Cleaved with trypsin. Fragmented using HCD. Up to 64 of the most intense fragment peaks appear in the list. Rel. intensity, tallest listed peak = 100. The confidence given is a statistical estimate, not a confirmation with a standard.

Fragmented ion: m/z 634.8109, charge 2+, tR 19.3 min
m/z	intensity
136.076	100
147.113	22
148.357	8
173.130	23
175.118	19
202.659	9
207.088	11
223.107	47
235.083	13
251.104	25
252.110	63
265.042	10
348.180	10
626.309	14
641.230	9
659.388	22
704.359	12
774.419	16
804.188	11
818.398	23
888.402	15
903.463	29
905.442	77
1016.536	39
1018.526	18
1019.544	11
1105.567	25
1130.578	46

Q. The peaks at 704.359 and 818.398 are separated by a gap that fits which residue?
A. For a gap of 114.039, the match is asparagine (N), with residue mass 114.043.

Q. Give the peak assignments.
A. {"136.076": "Imm-Y", "147.113": "y1", "223.107": "a2", "251.104": "b2", "626.309": "prec-NH3++", "704.359": "y6", "818.398": "y7", "888.402": "y8-NH3", "905.442": "y8", "1018.526": "y9", "1105.567": "y10"}

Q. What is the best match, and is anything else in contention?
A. YSISNNNDTIK - high, 99%

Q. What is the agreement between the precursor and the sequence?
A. The calculated m/z is 634.8095, so the error is +2.2 ppm.